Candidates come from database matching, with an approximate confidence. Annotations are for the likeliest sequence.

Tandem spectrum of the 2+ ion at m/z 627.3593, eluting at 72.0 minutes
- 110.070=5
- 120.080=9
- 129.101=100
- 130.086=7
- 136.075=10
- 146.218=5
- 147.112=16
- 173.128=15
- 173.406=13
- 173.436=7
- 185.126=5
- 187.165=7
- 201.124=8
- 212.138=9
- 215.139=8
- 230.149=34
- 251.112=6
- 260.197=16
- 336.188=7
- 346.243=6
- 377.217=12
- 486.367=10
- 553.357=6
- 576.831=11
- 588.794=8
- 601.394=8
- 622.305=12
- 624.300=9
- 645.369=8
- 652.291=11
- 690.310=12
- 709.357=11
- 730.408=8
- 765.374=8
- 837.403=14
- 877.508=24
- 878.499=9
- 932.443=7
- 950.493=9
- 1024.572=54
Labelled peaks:
  147.112 y1 +K
  260.197 y2 +L
  486.367 y4 +LI
  601.394 y5 +D
  877.508 y7 +FE
  1024.572 y8 +F
  576.831 y9^2+ +K
  230.149 b2 +TK
  377.217 b3 +F
  129.101 y1-H2O
  130.086 y1-NH3
  212.138 b2-H2O
  120.080 imm F
Assignment: TKFFEDLILK (confidence 99%)
PTMs: none; Formula: C61H96N12O16; Precursor error: -2.1 ppm; Matched intensity: 57%; Backbone bonds with an ion: 7 of 9; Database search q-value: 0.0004; Protein match: ATPase family AAA domain-containing protein 2 (ATAD2, Q6PL18); Species: Homo sapiens; Observed mass: 1252.704 Da; Residues the ladder does not order: F4-E5

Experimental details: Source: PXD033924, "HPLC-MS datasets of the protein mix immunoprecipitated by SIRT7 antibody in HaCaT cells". The sample was sourced from Homo sapiens. The sample: strain: HaCaT; material: keratinocyte cell lysate; medium: DMEM with 10% fetal bovine serum. Protease used: trypsin. Instrument and fragmentation method: Orbitrap Fusion, HCD.